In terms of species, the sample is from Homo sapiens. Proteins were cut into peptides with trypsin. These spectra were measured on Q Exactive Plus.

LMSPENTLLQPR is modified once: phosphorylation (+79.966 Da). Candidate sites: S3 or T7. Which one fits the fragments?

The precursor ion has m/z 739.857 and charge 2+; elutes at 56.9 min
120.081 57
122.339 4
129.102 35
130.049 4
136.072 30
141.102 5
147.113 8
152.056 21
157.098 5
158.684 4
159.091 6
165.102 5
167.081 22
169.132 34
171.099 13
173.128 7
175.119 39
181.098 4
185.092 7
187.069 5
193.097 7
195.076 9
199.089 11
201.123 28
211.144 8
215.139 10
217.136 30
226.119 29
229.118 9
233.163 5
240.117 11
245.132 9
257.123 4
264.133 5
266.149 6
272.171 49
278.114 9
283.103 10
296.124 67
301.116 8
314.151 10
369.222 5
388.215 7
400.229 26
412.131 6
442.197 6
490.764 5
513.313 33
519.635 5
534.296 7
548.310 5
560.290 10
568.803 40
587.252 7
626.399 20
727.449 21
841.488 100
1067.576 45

The peptide is LMS(+79.97)PENTLLQPR; the site is S3. The ions y6 at 727.449, y7 at 841.488 and y9 at 1067.576 fit S3 and not T7.

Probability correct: 0.99
Ions assigned:
y7: 841.488
y2: 272.171
y9: 1067.576
y10-H3PO4++: 568.803
y1: 175.119
y4: 513.313
a2: 217.136
int(QP): 226.119
y3: 400.229
y6: 727.449
y5: 626.399
int(TL): 215.139
b3-H3PO4: 314.151
b2: 245.132
y9++: 534.296
b3: 412.131